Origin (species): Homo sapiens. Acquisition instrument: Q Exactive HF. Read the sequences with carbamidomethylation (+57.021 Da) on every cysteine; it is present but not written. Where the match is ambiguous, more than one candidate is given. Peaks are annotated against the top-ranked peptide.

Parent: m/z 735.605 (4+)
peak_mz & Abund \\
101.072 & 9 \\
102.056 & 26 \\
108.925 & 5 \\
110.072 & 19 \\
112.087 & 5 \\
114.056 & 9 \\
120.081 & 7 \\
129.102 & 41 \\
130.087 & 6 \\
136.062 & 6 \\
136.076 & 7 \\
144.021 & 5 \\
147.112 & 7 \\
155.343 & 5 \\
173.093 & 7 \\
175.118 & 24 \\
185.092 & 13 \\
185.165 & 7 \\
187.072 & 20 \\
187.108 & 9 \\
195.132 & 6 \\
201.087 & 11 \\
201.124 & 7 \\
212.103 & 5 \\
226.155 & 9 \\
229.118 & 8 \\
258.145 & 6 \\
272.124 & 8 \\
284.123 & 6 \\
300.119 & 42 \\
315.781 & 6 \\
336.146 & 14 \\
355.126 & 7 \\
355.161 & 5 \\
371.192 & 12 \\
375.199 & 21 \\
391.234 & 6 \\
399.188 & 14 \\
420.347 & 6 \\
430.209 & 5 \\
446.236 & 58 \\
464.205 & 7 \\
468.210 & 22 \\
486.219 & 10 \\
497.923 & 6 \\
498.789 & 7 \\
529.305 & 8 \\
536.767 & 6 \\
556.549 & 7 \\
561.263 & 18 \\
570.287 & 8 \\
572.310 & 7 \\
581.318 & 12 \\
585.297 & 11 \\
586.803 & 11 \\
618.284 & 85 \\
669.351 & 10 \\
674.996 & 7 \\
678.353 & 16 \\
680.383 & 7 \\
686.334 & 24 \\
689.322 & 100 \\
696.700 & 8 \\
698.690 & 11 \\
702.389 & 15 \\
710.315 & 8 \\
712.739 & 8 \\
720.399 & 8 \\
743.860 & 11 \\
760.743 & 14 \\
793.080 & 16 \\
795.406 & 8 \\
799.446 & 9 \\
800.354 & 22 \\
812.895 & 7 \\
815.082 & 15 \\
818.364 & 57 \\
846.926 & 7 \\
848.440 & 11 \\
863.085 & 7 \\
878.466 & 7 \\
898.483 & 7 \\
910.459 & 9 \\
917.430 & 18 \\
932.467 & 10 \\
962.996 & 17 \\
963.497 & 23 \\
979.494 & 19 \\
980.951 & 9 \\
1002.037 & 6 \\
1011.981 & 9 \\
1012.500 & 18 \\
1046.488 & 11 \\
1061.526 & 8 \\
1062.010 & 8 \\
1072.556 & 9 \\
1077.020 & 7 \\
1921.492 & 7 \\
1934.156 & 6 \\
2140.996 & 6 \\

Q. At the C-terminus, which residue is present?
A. R = arginine.

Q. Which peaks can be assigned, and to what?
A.
102.056  imm(E)
110.072  imm(H)
112.087  imm(R-NH3)
114.056  b1
173.093  int(AE-CO)
175.118  y1
185.092  b2
187.072  int(AD)
187.108  int(VS)
201.087  int(AE)
201.124  int(VT)
226.155  int(PK)
229.118  int(EV)
272.124  a3
300.119  b3
371.192  a4
375.199  y3
399.188  b4
446.236  y4
468.210  b5-H2O
486.219  b5
561.263  y5
570.287  int(PKSGAE)
618.284  y6
674.996  b19(3+)
678.353  b13-H3PO4(2+)
686.334  b7
689.322  y7
743.860  y15(2+)
800.354  y8-H2O
818.364  y8
898.483  b18-H3PO4(2+)
917.430  y9
962.996  b19-H3PO4(2+)
963.497  b19-H3PO4(2+)+i
979.494  b9
980.951  y19(2+)
1011.981  b19(2+)
1012.500  b19(2+)+i
1061.526  b20(2+)

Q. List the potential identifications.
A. [+42.0106]-AADVSVTHRPPLS[+79.9663]PKSGAEVEAGDAAER (confidence 98%)

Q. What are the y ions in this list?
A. y1, y3, y4, y5, y6, y7, y8, y9, y15 and y19.

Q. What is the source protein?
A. Ribonucleoprotein PTB-binding 1 (RAVER1, Q8IY67), residues 2 to 29.

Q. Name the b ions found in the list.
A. b1, b2, b3, b4, b5, b7, b9, b19 and b20.

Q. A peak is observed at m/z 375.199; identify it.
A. The ion y3 gives the peak at m/z 375.199; it corresponds to the last 3 residues (AER), charge 1+.